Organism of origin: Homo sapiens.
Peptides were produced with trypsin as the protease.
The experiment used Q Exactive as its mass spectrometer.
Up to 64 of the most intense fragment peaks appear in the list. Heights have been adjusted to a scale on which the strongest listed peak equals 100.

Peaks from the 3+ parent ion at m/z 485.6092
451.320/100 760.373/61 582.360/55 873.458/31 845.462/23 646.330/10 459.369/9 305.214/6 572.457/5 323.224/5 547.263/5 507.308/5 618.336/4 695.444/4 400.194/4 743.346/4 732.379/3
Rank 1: NERFVNLMK[TMTpro]
Assignment confidence: 0.99
PTMs: a TMTpro tag on K9 | Molecular formula: C58[13C]7H108N16[15N]2O17S | Precursor error: +1.5 ppm | Matched intensity: 93% | Bonds covered: 6 of 8 | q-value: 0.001 | From protein: Cullin-4A (CUL4A, Q13619) | Residues whose order the peaks leave open: N1-R3
Assignments: y1+ = 451.32; b6+ = 760.37; y2+ = 582.36; b7+ = 873.46; a7+ = 845.46; b5+ = 646.33; intact tag = 305.21; b4+ = 547.26; a5+ = 618.34; y3+ = 695.44; b3+ = 400.19; b6-NH3+ = 743.35; a6+ = 732.38